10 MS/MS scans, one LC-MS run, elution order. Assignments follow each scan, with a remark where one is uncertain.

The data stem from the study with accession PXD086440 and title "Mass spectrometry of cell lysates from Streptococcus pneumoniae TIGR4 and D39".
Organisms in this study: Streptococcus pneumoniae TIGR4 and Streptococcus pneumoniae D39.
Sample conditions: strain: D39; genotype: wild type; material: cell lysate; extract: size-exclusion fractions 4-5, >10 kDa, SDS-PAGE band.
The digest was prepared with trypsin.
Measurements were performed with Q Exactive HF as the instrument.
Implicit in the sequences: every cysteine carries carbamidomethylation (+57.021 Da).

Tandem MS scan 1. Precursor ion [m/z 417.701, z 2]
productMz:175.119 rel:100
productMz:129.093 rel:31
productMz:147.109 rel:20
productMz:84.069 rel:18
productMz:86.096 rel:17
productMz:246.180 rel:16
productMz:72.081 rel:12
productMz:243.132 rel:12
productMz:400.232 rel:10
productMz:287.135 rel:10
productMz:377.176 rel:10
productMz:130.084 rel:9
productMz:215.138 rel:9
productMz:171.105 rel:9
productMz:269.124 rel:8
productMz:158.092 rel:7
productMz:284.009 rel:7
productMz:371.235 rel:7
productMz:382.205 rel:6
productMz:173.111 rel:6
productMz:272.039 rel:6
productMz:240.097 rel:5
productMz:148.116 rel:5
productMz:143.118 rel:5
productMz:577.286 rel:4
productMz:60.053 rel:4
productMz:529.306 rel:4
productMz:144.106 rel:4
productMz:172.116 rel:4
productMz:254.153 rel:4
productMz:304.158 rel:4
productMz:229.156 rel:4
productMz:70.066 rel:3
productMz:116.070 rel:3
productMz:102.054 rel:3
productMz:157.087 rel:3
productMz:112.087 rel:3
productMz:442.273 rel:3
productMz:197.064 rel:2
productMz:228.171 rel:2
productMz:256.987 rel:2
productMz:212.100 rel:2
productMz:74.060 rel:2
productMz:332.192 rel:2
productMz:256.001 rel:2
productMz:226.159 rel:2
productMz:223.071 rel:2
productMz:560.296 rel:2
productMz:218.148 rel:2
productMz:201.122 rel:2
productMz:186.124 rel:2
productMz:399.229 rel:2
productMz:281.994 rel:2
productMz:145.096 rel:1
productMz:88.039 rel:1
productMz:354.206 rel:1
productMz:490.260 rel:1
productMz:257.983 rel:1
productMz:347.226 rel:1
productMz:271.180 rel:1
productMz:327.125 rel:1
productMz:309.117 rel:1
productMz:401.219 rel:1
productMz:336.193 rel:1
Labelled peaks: 175.119 y1+; 377.176 y3+; 490.260 y4+; 577.286 y5+; 158.092 y1-NH3+; 240.097 b2-H2O+; 327.125 b3-H2O+; 102.054 a1+; 86.096 Imm-L/I; 88.039 Imm-D; 112.087 Imm-R-NH3
Sequences that fit:
1. EQSISDR (70%)
Precursor neutral mass: 833.387 Da

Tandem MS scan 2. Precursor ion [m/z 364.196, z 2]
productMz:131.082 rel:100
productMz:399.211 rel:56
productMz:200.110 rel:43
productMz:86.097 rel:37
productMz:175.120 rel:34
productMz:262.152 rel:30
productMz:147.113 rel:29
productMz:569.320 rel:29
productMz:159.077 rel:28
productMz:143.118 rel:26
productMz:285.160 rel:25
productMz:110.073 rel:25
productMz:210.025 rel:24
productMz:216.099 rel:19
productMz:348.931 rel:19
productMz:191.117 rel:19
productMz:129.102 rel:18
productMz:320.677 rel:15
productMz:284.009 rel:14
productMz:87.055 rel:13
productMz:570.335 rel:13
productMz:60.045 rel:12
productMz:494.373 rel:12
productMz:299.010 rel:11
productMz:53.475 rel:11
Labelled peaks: 175.120 y1+; 262.152 y2+; 399.211 y3+; 569.320 y5+; 285.160 y5++; 159.077 b2+; 216.099 b3+; 60.045 a1+; 131.082 a2+; 86.097 Imm-L/I; 110.073 Imm-H
Sequences that fit:
1. SAGIHSR (90%)
Share of listed intensity explained: 60%
Precursor neutral mass: 726.377 Da

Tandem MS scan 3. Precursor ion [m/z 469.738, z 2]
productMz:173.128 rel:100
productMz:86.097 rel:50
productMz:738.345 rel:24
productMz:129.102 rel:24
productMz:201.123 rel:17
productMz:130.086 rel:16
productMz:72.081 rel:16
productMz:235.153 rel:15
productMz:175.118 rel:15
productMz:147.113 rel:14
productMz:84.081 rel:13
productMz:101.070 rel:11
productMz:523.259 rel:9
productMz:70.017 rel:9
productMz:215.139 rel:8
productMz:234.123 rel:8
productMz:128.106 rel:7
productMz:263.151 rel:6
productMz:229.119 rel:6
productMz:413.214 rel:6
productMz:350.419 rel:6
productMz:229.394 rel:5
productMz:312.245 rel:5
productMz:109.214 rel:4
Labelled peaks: 175.118 y1+; 523.259 y4+; 738.345 y6+; 201.123 b2+; 173.128 a2+; 72.081 Imm-V; 101.070 Imm-Q
Sequences that fit:
1. TVSQSFNR (40%)
Precursor neutral mass: 937.461 Da

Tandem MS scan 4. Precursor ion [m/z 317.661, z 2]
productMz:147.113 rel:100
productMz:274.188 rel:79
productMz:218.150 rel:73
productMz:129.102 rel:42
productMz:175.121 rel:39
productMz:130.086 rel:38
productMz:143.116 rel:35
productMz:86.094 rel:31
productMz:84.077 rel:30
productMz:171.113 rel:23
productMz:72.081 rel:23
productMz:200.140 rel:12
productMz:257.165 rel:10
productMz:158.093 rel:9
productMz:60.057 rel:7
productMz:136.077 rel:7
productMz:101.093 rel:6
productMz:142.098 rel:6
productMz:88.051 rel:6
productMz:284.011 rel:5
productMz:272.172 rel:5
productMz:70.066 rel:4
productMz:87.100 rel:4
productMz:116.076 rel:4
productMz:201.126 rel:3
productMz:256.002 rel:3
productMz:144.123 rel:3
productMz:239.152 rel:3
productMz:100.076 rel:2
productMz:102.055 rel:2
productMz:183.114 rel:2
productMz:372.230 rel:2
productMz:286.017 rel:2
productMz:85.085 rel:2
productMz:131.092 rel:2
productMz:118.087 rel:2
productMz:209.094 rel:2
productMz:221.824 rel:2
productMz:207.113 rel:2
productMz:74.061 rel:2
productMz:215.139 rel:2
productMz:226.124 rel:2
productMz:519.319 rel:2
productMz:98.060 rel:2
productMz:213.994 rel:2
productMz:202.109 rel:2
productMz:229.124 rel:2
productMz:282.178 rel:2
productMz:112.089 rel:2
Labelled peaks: nothing assigned
Sequences that fit: none found
Precursor neutral mass: 633.307 Da

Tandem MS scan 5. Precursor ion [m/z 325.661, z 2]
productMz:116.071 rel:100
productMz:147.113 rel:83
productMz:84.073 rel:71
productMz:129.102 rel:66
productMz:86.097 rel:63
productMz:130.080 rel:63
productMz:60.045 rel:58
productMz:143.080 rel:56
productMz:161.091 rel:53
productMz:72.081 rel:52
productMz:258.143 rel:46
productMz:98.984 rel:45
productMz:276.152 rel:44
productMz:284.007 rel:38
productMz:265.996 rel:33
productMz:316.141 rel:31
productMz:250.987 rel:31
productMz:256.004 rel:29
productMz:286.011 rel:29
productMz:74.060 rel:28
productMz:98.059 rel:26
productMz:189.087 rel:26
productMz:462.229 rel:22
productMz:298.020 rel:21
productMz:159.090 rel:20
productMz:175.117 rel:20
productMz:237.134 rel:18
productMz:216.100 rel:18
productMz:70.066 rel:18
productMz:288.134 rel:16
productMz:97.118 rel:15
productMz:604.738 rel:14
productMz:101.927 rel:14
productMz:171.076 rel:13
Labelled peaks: nothing assigned
Sequences that fit: unidentified
Precursor neutral mass: 649.307 Da

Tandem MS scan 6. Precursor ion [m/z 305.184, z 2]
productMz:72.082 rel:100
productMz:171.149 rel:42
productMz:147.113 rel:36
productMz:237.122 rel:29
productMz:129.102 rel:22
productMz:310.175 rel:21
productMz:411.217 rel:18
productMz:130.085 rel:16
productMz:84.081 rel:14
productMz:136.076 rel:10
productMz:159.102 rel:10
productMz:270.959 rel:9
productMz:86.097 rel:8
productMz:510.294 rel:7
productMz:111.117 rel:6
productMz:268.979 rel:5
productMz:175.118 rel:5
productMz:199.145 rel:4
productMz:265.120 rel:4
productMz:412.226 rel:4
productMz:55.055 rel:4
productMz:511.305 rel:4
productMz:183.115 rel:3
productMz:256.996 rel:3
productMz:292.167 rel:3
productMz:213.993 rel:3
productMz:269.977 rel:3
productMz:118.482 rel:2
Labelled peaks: nothing assigned
Sequences that fit: no peptide assigned
Precursor neutral mass: 608.353 Da

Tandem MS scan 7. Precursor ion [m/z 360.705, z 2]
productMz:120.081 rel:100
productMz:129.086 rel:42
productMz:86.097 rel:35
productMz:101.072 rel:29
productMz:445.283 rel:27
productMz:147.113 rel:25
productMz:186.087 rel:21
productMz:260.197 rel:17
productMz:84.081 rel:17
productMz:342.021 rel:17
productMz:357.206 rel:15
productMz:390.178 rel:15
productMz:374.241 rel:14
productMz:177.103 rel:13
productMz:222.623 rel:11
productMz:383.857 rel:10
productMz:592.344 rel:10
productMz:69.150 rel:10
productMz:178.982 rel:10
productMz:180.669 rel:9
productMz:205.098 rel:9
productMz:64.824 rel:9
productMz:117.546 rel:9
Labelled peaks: 147.113 y1+; 260.197 y2+; 374.241 y3+; 445.283 y4+; 592.344 y5+; 357.206 y3-NH3+; 101.072 a2+; 177.103 internal-GF-CO; 186.087 internal-AN; 205.098 internal-GF; 390.178 internal-GFAN; 84.081 Imm-K-NH3; 86.097 Imm-L/I; 120.081 Imm-F
Sequences that fit:
1. AGFANLK (90%)
Share of listed intensity explained: 73%
Precursor neutral mass: 719.395 Da

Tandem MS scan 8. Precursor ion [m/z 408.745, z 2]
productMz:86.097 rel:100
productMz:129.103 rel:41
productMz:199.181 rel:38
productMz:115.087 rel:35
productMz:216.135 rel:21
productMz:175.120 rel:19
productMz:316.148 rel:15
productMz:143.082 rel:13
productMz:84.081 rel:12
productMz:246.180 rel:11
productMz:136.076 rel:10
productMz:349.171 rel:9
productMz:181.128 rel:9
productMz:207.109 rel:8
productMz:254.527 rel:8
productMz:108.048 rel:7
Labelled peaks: nothing assigned
Sequences that fit: not identified
Precursor neutral mass: 815.475 Da

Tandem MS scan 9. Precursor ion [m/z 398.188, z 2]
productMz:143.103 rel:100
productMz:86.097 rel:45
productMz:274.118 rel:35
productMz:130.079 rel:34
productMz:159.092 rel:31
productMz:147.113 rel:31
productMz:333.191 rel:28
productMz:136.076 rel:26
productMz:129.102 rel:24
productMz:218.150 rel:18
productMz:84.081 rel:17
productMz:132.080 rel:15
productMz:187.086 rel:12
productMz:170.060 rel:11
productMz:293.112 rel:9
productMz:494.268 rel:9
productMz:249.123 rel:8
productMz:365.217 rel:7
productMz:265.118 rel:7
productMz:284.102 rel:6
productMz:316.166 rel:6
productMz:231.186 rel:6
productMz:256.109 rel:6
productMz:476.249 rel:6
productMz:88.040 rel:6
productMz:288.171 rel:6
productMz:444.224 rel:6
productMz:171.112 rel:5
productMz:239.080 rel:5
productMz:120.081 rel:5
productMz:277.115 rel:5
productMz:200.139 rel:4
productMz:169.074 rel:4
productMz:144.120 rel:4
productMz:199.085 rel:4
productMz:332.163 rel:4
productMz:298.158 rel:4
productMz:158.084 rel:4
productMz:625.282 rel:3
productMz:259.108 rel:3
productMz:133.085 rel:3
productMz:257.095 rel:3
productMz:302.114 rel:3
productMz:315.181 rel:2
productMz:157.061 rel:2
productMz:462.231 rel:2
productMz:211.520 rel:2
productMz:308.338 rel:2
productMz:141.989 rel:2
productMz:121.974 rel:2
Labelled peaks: nothing assigned
Sequences that fit: unknown
Precursor neutral mass: 794.361 Da

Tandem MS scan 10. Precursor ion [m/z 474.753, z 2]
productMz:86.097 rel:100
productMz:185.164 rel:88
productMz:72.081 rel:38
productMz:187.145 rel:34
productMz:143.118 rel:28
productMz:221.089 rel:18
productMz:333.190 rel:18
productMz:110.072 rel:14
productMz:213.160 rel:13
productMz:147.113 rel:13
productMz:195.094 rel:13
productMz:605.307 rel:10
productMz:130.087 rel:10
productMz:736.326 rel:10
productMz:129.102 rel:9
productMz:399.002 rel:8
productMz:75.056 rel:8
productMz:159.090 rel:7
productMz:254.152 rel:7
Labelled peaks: 147.113 y1+; 333.190 y2+; 605.307 y5+; 213.160 b2+; 129.102 y1-H2O+; 130.087 y1-NH3+; 185.164 a2+; 72.081 Imm-V; 86.097 Imm-L/I; 159.090 Imm-W
Sequences that fit:
1. LVMNGTWK (85%)
Share of listed intensity explained: 69%
Precursor neutral mass: 947.491 Da